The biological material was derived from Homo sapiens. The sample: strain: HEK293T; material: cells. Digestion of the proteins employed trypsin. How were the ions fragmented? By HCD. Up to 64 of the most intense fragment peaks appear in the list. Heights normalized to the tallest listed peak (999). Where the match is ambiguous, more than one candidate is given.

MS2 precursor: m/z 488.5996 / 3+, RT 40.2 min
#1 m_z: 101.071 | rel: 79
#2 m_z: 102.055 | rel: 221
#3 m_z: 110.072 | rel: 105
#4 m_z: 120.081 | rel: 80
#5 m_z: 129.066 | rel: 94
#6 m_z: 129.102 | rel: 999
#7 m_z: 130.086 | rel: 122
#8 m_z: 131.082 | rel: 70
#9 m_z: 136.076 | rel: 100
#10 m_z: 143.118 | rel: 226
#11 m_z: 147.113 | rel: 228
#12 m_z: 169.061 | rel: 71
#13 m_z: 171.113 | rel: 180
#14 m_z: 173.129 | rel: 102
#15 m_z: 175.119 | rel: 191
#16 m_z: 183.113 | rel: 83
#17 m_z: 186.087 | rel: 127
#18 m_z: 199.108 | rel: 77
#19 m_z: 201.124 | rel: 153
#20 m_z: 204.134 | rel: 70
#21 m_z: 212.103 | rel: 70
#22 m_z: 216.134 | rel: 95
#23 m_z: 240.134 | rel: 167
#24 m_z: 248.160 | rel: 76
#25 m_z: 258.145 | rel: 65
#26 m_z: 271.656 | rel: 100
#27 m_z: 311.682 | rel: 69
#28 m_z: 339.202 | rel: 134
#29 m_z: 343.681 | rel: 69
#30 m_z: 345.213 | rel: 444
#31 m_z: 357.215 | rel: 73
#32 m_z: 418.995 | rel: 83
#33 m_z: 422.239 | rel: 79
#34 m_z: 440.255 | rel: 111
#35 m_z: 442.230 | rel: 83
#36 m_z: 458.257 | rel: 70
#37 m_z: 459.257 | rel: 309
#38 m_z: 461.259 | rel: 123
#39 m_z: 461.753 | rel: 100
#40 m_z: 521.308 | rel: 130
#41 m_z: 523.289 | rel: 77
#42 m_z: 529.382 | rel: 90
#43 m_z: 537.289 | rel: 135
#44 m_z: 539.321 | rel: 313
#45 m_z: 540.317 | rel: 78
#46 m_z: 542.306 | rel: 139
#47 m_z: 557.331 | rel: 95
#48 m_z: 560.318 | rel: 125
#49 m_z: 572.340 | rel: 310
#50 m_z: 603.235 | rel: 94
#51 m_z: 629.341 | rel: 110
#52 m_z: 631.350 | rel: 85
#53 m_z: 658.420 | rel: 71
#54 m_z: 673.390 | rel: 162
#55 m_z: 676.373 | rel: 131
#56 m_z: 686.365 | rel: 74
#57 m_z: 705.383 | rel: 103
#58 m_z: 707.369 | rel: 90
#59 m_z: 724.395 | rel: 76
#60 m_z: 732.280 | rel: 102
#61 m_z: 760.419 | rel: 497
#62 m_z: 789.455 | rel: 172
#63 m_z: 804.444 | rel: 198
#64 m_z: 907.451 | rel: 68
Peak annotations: y1+ +K (147.113), y2+ +T (248.160), y3+ +P (345.213), y4+ +N (459.257), y5+ +I (572.340), y6+ +T (673.390), y7+ +S (760.419), y8+ +M(ox) (907.451), b2+ +EK (258.145), b3+ +V (357.215), b4+ +T (458.257), b5+ +V (557.331), y1-H2O+ (129.102), y1-NH3+ (130.086), y4-NH3+ (442.230), b2-H2O+ (240.134), b3-H2O+ (339.202), b4-H2O+ (440.255), b5-H2O+ (539.321), b6-H2O++ (343.681), a1+ (102.055), internal PT-CO (171.113), internal VT-CO (173.129), internal VT-H2O (183.113), internal PT (199.108), internal VT (201.124), internal NP (212.103)
Proposed peptide: EKVTVM(ox)STINPTK, probability 99%
Mods: oxidation on M6
Chemical formula: C62H110N16O22S
Mass error: +4.7 ppm
Share of listed intensity explained: 57%
Bond coverage: 11 of 12
Taxon: Homo sapiens
Observed mass: 1462.777 Da
Stretches of unproven order: E1-K2